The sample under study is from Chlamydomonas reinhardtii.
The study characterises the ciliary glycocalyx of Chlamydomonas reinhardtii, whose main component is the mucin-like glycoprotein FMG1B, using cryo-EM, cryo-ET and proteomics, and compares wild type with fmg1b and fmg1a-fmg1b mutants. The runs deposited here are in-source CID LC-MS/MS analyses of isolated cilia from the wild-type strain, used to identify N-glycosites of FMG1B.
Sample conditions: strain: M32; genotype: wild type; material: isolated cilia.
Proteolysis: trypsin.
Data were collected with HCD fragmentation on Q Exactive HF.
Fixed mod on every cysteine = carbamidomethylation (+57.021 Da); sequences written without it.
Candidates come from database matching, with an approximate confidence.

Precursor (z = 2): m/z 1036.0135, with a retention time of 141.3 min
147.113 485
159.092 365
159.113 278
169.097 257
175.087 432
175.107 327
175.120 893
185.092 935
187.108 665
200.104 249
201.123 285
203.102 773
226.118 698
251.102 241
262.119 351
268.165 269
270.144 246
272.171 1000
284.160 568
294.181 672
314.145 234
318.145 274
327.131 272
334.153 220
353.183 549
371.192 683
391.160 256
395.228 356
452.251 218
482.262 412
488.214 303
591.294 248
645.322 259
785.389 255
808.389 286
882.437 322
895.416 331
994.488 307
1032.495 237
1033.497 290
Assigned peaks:
147.113 → y1 +K
294.181 → y2 +F
395.228 → y3 +T
482.262 → y4 +S
645.322 → y5 +Y
808.389 → y6 +Y
895.416 → y7 +S
994.488 → y8 +V
203.102 → b2 +TT
185.092 → b2-H2O
284.160 → b3-H2O
371.192 → b4-H2O
175.107 → a2
314.145 → internal AQN
391.160 → internal NFE
Best match: TTVSVAQNFEVSYYSTFK
Confidence: 99%
Modified residues: none
Matched intensity: 42%
Protein match: Flagellar associated protein (CHLRE_02g081050v5, A0A2K3E0J7)
Location: 61-78
Taxon: Chlamydomonas reinhardtii
Observed mass: 2070.012 Da